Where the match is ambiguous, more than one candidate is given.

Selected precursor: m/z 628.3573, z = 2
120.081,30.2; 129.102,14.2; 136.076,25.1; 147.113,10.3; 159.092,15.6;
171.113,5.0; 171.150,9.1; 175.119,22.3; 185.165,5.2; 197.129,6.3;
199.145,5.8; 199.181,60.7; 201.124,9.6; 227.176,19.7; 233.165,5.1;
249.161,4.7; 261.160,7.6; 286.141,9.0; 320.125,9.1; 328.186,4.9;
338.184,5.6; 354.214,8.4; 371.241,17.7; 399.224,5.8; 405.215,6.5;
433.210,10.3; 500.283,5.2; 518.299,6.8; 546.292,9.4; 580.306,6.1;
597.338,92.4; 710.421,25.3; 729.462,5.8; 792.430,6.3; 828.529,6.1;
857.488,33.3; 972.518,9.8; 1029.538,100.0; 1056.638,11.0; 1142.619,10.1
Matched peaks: 1029.538 -> y9, 597.338 -> y5, 199.181 -> a2, 857.488 -> y7, 120.081 -> imm(F), 710.421 -> y6, 175.119 -> y1, 227.176 -> b2, 371.241 -> y3, 433.210 -> internal LGDF, 1142.619 -> y10, 972.518 -> y8, 546.292 -> b5, 320.125 -> internal GDF, 286.141 -> internal LGD, 354.214 -> y3-NH3, 261.160 -> internal FL, 518.299 -> a5, 197.129 -> internal PV, 580.306 -> y5-NH3, 399.224 -> b4, 500.283 -> y4, 233.165 -> internal FL-CO, 171.113 -> internal LG
Hits:
#1 LLGDFLPEPVR | 99%
Calculated mass: 1254.6972 Da
Mass error: +2.2 ppm
Bonds covered: 9 of 10
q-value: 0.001
Neutral mass: 1254.700 Da
Residues whose order the peaks leave open: P9-V10

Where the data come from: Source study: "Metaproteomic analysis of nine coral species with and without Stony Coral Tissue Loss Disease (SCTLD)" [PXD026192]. Sample conditions: organism: Pseudodiploria clivosa; material: coral nubbin (tissue with skeleton). Cleavage enzyme: trypsin. The instrument used was Orbitrap Fusion Lumos.